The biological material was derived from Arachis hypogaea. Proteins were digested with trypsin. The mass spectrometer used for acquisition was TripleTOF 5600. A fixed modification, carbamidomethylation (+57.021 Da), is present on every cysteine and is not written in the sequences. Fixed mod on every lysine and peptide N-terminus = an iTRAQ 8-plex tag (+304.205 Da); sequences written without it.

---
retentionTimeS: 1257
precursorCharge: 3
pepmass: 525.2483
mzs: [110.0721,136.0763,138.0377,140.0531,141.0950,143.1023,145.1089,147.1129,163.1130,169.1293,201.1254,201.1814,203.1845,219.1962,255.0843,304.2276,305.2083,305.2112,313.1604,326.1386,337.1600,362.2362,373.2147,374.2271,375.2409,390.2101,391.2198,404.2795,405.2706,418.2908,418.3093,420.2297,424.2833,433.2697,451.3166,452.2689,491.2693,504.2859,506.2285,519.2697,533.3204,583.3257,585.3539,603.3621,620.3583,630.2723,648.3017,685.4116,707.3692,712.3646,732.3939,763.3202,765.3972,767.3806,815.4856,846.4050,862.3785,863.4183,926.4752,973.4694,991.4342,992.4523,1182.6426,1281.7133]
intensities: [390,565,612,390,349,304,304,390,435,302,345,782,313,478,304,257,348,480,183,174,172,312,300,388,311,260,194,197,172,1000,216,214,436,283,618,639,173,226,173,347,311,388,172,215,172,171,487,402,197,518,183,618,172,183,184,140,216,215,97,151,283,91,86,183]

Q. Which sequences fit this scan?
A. FMEVDEEQSR
Probability correct: 99%

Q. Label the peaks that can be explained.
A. y3+ (390.2101), y5+ (648.3017), y6+ (763.3202), y7+ (862.3785), y8+ (991.4342), b2+ (583.3257), b3+ (712.3646), b5+ (926.4752), y5-H2O+ (630.2723), a1+ (424.2833), cleaved tag (305.2112)

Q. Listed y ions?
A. y3, y5, y6, y7 and y8.

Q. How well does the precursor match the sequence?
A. The m/z should be 525.2538 in theory, so the error is -10.5 ppm.

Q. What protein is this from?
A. Small ribosomal subunit protein bS1c (Ahy_B04g070038, A0A444ZEA1), residues 258 to 267.